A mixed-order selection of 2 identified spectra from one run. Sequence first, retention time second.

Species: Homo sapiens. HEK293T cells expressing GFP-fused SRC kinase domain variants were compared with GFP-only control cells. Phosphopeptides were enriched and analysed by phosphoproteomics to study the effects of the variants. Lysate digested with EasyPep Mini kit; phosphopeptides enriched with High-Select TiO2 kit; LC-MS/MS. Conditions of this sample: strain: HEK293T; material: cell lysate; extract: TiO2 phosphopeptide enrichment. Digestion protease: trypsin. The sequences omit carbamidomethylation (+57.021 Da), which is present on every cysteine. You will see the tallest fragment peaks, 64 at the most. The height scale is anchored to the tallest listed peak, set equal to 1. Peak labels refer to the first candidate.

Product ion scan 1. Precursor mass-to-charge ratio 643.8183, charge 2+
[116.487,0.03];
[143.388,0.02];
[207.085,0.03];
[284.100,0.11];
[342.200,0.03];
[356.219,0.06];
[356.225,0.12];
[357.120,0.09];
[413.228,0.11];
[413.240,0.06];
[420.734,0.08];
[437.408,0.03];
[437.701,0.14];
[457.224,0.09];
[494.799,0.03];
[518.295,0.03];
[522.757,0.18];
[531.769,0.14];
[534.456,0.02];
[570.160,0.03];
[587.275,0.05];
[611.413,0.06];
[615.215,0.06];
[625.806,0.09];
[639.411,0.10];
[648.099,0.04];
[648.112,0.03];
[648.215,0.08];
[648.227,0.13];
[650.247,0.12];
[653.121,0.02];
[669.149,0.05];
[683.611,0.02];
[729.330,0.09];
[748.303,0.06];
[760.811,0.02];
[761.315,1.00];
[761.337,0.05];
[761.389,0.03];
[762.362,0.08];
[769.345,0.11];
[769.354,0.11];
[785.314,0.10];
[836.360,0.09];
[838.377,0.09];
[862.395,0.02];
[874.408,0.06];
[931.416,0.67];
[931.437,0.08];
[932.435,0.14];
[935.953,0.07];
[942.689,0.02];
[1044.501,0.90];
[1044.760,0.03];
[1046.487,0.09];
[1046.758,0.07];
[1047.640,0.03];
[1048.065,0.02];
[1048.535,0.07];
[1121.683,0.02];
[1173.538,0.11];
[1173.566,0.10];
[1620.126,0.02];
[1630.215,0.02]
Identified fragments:
mz,ion
648.227,y4
761.315,y5 +L
874.408,y6 +L
437.701,y6(2+)
931.416,y7 +G
1044.501,y8 +L
522.757,y8(2+)
1173.538,y9 +E
587.275,y9(2+)
356.219,b3 +IEL
413.240,b4 +G
639.411,b6 +LL
611.413,a6
357.120,internal LY[Phospho]
Sequences that fit:
1) IELGLLY[Phospho]EEK - almost certain, 99%
Retention time: 42.7 min

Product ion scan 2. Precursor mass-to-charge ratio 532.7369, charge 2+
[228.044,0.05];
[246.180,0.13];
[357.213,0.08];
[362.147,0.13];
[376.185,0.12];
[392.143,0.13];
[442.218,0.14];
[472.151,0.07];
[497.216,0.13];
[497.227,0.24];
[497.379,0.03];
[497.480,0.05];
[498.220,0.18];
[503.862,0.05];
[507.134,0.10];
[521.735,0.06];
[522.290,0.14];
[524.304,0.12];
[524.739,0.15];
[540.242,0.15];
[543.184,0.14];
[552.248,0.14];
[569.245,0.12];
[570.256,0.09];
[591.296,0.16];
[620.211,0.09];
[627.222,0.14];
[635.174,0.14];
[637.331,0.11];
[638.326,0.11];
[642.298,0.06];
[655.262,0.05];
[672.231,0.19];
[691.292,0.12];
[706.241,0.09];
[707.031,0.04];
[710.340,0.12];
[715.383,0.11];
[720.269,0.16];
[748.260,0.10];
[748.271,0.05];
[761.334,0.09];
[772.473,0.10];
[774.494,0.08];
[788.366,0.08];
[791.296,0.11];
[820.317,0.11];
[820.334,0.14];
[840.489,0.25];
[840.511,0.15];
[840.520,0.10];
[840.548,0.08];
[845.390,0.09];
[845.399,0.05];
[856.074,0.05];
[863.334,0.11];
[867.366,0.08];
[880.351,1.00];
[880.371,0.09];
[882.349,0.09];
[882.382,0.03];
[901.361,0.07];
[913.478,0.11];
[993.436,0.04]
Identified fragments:
mz,ion
246.180,y2 +VK
522.290,y4 +FE
637.331,y5 +D
880.351,y6 +Y[Phospho]
993.436,y7 +L
497.216,y7(2+)
543.184,b4
357.213,y3-18
863.334,y6-17
672.231,b5-18
376.185,internal FEV
392.143,internal DFE
635.174,internal Y[Phospho]DFE
Sequences that fit:
1) ALY[Phospho]DFEVK - almost certain, 99%
Retention time: 34.1 min